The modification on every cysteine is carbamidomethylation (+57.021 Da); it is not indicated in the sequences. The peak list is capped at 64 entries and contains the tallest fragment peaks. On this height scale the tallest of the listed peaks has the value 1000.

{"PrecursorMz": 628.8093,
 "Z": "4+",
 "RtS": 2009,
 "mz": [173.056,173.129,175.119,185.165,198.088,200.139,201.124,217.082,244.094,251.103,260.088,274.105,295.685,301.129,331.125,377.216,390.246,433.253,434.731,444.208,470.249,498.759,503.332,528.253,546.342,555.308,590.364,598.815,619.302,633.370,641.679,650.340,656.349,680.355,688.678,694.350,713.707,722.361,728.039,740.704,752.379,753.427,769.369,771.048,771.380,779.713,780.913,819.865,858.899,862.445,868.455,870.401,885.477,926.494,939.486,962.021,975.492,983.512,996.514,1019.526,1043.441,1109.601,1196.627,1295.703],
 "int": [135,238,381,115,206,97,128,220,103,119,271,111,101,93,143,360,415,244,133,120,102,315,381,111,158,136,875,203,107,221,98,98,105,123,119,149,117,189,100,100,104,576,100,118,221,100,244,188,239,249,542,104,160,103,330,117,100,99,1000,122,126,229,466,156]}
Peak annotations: none
Suggested sequence: not identified

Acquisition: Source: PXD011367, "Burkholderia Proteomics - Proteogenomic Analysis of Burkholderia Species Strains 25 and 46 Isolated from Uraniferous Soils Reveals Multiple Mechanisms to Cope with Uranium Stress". The sample was taken from Burkholderia sp. H5.7(2011). Sample details: strain: SRS-46; genome: SAMN08567954; material: cells; treatment: untreated (no uranium); dose: 0 µM uranium; time: 1 day; medium: 4 M medium with 0.04% yeast extract. The digesting enzyme was trypsin. Measurements were performed with Q Exactive as the instrument.